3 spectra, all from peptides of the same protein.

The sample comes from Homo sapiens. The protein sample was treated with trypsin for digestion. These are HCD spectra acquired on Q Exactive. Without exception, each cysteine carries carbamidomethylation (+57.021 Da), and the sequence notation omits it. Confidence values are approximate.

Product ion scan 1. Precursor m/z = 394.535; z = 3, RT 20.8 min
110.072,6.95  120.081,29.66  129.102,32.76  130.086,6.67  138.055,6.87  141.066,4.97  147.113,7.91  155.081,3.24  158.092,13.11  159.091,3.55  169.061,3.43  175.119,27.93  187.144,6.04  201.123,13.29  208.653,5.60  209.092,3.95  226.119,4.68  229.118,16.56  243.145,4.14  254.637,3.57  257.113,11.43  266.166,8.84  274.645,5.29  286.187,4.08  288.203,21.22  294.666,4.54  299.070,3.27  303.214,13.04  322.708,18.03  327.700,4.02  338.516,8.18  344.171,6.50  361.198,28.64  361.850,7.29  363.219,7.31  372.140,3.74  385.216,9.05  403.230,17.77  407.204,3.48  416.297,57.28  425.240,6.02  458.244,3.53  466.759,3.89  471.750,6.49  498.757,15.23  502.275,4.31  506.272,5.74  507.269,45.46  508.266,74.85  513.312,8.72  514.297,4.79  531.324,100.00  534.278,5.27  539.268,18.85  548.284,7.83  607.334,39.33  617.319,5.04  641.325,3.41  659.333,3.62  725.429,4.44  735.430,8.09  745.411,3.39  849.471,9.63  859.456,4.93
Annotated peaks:
120.08: imm(F)
158.09: a2
159.09: imm(W)
169.06: b2-NH3
175.12: y1
254.64: y3^2
344.17: y2-NH3
361.20: y2
425.24: y6^2
466.76: y7-CH4SO^2
498.76: y7^2
502.28: y8-CH4SO^2
508.27: y3
534.28: y8^2
607.33: y4
735.43: y5
849.47: y6
Possible peptides: {"NAM(ox)NKVFWR": 0.99}

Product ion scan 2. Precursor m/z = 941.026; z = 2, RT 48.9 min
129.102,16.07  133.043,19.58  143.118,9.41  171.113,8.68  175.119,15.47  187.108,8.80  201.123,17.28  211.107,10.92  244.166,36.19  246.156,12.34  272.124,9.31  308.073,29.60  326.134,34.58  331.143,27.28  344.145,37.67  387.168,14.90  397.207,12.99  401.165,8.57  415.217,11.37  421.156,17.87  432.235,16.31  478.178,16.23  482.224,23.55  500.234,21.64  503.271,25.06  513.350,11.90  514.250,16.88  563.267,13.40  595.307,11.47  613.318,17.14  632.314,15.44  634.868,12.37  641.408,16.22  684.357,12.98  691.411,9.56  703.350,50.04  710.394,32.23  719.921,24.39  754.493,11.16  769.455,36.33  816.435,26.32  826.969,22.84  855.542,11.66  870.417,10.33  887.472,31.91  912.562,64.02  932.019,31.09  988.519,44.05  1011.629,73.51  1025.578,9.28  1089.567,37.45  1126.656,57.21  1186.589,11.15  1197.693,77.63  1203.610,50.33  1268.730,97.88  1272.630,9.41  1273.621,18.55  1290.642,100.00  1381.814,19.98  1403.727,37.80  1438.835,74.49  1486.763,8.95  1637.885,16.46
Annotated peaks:
129.10: y1-H2O
201.12: a2
211.11: b2-H2O
244.17: y2
272.12: internal DVG
326.13: b3-H2O
344.15: b3
482.22: b5-H2O
500.23: b5
513.35: y4
595.31: b6-H2O
613.32: b6
634.87: y12^2
641.41: y5
684.36: b7
691.41: y13^2
719.92: y14^2
754.49: y6
769.46: y15^2
826.97: y16^2
855.54: y7
870.42: b9
912.56: y8
932.02: precursor-H2O^2
1011.63: y9
1126.66: y10
1197.69: y11
1268.73: y12
1381.81: y13
1438.84: y14
1637.89: b16
Possible peptides: {"EVDVGLAADVGTLQRLPK": 0.99}
Probable second peptide in the scan: AVCM(ox)LSNTTAIAEAWAR, charge 2, m/z 940.96; its peaks: b2 171.11, y1 175.12, y2 246.16, b3 331.14, y3 432.24, b4 478.18, y4 503.27, y5 632.31, y6 703.35, y7 816.44, y8 887.47, y9 988.52, y10 1089.57, y11 1203.61, y12 1290.64, y13 1403.73

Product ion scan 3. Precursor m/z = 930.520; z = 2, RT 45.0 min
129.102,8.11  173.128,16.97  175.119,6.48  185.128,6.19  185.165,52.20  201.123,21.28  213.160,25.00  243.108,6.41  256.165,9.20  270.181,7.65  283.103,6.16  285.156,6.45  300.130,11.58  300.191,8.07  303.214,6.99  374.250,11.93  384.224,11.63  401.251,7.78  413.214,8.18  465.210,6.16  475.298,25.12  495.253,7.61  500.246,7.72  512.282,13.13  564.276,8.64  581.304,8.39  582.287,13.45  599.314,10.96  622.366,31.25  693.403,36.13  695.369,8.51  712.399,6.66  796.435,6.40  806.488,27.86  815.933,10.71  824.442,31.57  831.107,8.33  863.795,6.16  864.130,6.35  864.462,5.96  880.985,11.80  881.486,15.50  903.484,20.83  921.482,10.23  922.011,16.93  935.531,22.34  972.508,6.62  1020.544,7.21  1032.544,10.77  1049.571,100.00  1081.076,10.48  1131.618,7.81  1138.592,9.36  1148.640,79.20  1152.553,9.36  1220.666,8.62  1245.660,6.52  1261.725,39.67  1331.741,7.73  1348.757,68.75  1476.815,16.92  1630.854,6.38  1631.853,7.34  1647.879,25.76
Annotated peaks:
129.10: y1-H2O
173.13: internal SL-CO
185.13: internal LA
185.17: a2
201.12: internal SL
213.16: b2
243.11: internal NQ
270.18: b3
285.16: internal IGN
300.13: internal GNQ
300.19: internal SLV
303.21: y2
374.25: y3
384.22: b4
413.21: internal IGNQ
475.30: y4
495.25: b5-NH3
512.28: b5
581.30: b6-H2O
582.29: b6-NH3
599.31: b6
622.37: y5
693.40: y6
695.37: b7-NH3
712.40: b7
806.49: y7
815.93: y15-NH3^2
824.44: y15^2
880.99: y16^2
881.49: y16^2 13C
922.01: precursor-NH3^2
935.53: y8
1032.54: y9-NH3
1049.57: y9
1131.62: y10-NH3
1148.64: y10
1220.67: b12-H2O
1261.73: y11
1331.74: y12-NH3
1348.76: y12
1476.82: y13
1630.85: y15-NH3
1631.85: y15-NH3 13C
1647.88: y15
Possible peptides: {"VIGNQSLVNELAFTARK": 0.99}

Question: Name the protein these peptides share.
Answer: Delta(3,5)-Delta(2,4)-dienoyl-CoA isomerase, mitochondrial (ECH1, Q13011).

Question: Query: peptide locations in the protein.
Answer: NAMNKVFWR (79-87), EVDVGLAADVGTLQRLPK (197-214), VIGNQSLVNELAFTARK (215-231).

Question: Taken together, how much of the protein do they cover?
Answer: 44 of 328 residues (13%).